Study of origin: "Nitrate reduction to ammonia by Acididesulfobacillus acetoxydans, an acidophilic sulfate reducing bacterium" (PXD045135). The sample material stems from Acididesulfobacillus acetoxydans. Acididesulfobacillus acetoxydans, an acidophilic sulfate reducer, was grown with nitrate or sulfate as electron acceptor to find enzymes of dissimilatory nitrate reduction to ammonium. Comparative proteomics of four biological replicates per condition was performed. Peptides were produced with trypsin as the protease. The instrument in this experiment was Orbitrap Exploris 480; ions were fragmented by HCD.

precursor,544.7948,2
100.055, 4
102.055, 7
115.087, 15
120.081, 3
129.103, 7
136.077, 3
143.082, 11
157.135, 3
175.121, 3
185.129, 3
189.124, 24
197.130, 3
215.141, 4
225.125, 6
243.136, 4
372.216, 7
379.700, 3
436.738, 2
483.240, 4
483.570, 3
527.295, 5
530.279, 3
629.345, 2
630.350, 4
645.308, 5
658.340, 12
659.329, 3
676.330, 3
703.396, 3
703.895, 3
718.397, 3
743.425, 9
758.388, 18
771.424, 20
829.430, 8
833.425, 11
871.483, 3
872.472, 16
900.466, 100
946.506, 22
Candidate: AALDRMLELG, high, 99%
Intensity explained: 74%; From protein: Quinolinate synthase (nadA, A0A8S0X3A6); Residues: 300-309; Organism: Acididesulfobacillus acetoxydans; Measured neutral mass: 1087.575 Da; Residues whose order the peaks leave open: L9-G10
Ions assigned: {"189.124": "y2+", "718.397": "y6+", "833.425": "y7+", "946.506": "y8+", "143.082": "b2+", "527.295": "b5+", "658.340": "b6+", "771.424": "b7+", "900.466": "b8+", "115.087": "a2+", "743.425": "a7+", "872.472": "a8+", "157.135": "internal-AL-CO", "185.129": "internal-AL", "215.141": "internal-LE-CO", "225.125": "internal-LE-H2O", "243.136": "internal-LE", "530.279": "internal-RMLE", "102.055": "imm(E)"}